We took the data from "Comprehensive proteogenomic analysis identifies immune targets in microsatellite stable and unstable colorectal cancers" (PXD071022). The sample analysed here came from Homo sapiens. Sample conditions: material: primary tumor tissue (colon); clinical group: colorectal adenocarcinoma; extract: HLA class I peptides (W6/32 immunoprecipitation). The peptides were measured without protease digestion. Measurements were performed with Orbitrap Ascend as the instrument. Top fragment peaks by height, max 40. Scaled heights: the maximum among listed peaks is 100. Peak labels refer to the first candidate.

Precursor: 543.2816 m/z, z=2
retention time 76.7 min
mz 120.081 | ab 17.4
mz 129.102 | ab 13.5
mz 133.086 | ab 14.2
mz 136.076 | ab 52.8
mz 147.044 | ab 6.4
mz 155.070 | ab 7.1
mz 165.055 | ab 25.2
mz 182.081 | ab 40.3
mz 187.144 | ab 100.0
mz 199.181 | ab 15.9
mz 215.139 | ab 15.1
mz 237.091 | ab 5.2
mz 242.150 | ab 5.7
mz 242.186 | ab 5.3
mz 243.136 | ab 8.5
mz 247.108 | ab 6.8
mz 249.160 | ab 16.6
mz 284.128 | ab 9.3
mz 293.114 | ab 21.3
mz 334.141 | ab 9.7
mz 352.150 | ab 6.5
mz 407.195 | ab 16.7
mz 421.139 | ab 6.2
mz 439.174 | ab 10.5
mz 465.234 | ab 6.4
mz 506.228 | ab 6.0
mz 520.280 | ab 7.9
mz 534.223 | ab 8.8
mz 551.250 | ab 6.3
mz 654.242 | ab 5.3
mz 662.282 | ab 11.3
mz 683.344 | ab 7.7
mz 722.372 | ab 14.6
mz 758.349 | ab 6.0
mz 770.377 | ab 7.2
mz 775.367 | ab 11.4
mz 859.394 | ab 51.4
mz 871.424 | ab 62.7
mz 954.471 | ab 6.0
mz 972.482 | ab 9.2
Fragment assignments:
mz,ion
136.08,immonium Y
187.14,a2
215.14,b2
242.19,int. IK
334.14,int. TSY-H2O
352.15,int. TSY
407.20,y3
465.23,int. ITSY
520.28,y4
683.34,y5
770.38,y6
871.42,y7
Sequence: TITSYIKEM, 0.99
PTMs: none
Mass error: +1.1 ppm
Matched intensity: 45%
Protein: Small subunit processome component 20 homolog (UTP20, O75691)
Precursor neutral mass: 1084.549 Da
Order taken from the database: T1-I2, K7-M9